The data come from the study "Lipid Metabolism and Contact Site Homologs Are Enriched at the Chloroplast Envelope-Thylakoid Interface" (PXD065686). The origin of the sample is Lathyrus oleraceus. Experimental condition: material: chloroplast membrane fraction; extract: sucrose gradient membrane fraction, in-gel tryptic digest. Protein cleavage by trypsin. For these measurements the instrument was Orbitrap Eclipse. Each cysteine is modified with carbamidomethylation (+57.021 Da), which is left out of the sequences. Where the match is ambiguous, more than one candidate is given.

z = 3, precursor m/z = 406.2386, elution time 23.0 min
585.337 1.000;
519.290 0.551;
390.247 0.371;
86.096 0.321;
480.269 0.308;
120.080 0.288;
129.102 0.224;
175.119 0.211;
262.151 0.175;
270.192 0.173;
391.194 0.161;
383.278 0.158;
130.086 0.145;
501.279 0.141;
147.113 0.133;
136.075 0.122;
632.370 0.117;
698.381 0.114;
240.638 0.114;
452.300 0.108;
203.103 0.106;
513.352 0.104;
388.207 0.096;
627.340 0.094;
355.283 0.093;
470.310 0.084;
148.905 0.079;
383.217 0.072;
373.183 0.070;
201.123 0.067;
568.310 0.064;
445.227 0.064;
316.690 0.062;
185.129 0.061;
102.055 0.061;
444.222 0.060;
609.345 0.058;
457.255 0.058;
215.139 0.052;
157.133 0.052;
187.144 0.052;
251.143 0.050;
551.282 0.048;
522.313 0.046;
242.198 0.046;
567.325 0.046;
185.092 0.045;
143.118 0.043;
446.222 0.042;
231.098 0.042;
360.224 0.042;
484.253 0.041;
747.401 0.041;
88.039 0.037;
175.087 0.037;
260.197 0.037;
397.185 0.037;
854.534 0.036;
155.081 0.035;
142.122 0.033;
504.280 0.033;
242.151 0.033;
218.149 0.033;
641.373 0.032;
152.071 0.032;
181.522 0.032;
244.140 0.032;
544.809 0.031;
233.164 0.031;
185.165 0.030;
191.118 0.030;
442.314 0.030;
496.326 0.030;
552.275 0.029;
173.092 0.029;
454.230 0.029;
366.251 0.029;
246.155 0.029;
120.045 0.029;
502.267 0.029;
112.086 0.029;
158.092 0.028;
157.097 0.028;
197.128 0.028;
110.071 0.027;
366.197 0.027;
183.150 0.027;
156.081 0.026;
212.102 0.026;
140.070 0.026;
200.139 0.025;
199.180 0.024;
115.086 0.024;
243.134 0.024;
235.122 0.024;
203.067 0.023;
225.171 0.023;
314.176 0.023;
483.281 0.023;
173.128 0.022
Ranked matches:
1. RLLSDLESRK	confident, 99%
Modifications: none
Theoretical neutral mass: 1215.6935 Da
Error: +0.4 ppm
Share of listed intensity explained: 53%
Source protein: TPM domain-containing protein (KIW84_064017, A0A9D4WBK9)
Protein's organism: Pisum sativum
Precursor neutral mass: 1215.694 Da
Order not fixed by the main ion series: R1-L2, S8-R9
Labelled peaks:
86.096	Imm-L/I
88.039	Imm-D
102.055	Imm-E
112.086	Imm-R-NH3
129.102	y1-H2O
130.086	y1-NH3
147.113	y1
173.128	int. LS-CO
201.123	int. LS
203.067	int. SD
215.139	int. LE-CO
242.198	a2
243.134	int. LE
244.140	int. SR
251.143	y4-H2O++
270.192	b2
316.690	y5++
355.283	a3
366.251	b3-NH3
373.183	int. ESR
383.278	b3
390.247	y3
442.314	a4
452.300	b4-H2O
470.310	b4
501.279	y4-H2O
502.267	y4-NH3
519.290	y4
567.325	b5-H2O
568.310	b5-NH3
585.337	b5
632.370	y5
747.401	y6